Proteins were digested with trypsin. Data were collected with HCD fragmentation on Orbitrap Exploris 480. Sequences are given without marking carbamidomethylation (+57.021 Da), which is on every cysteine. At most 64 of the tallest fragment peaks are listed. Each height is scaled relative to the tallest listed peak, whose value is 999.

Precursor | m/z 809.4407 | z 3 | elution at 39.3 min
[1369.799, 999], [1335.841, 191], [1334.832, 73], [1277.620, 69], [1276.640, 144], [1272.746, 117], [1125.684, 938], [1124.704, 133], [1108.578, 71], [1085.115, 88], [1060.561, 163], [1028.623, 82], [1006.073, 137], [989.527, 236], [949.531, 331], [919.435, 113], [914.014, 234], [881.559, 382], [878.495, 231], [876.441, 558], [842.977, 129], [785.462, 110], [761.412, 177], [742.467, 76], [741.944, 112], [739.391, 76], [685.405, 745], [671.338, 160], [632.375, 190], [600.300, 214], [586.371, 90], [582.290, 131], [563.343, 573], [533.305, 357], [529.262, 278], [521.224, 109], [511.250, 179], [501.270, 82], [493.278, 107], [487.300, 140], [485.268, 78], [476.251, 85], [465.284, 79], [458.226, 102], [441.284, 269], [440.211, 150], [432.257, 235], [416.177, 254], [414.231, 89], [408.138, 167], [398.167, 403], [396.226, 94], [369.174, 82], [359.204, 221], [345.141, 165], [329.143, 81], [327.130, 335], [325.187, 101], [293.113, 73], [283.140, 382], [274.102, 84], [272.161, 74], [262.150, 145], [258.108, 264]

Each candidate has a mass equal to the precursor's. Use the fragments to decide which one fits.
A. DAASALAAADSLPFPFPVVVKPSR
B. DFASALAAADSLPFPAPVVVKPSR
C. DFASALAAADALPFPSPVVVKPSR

Choose A, DAASALAAADSLPFPFPVVVKPSR.

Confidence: 0.99
Labelled peaks:
262.150: y2
359.204: y3
487.300: y4
586.371: y5
881.559: y8
441.284: y8^2
1028.623: y9
1125.684: y10
563.343: y10^2
1272.746: y11
1369.799: y12
685.405: y12^2
741.944: y13^2
785.462: y14^2
842.977: y15^2
878.495: y16^2
914.014: y17^2
949.531: y18^2
1006.073: y19^2
1085.115: y21^2
258.108: b3
345.141: b4
416.177: b5
529.262: b6
600.300: b7
671.338: b8
327.130: b4-H2O
398.167: b5-H2O
511.250: b6-H2O
582.290: b7-H2O
501.270: a6
272.161: int. SAL
274.102: int. ADS
329.143: int. AAAD
Apparently also in the isolation window: YEDIIEGVTMSEALDEVTGLSR, 3+, precursor 809.72. Ions: b2 293.113, b3 408.138, y4 432.257, b4 521.224, y5 533.305, y6 632.375, y7 761.412, y8 876.441, y9 989.527, y10 1060.561, y12 1276.640